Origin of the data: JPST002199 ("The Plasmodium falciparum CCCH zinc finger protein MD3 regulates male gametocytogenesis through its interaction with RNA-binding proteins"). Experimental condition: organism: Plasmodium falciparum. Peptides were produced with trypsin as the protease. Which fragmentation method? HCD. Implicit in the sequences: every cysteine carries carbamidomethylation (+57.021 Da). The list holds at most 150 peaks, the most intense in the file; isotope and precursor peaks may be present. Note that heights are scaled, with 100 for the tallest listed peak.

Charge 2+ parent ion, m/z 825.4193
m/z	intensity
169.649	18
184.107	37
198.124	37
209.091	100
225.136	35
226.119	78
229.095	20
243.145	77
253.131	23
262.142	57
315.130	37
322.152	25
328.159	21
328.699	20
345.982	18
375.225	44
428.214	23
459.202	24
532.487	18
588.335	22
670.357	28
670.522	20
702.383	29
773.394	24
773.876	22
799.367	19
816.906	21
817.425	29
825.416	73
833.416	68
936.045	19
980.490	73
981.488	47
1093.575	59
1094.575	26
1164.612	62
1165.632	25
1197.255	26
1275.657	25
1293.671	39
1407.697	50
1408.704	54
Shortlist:
  NKNEALFMNNVIDK - secure
Calculated mass: 1648.8243 Da | Precursor error: -0.1 ppm | Bond coverage: 10 of 13
Assignments: b2-H2O = 225.14, b2-NH3 = 226.12, int NN = 229.10, b2 = 243.15, y2 = 262.14, int NEA = 315.13, y3 = 375.23, int NEAL = 428.21, int MNNV = 459.20, y5 = 588.34, b6 = 670.36, y6 = 702.38, p-NH3++ = 816.91, b7 = 817.43, y7 = 833.42, y8 = 980.49, y8 isotope = 981.49, y9 = 1093.58, y9 isotope = 1094.58, y10 = 1164.61, y11-H2O = 1275.66, y11 = 1293.67, y12 = 1407.70, y12 isotope = 1408.70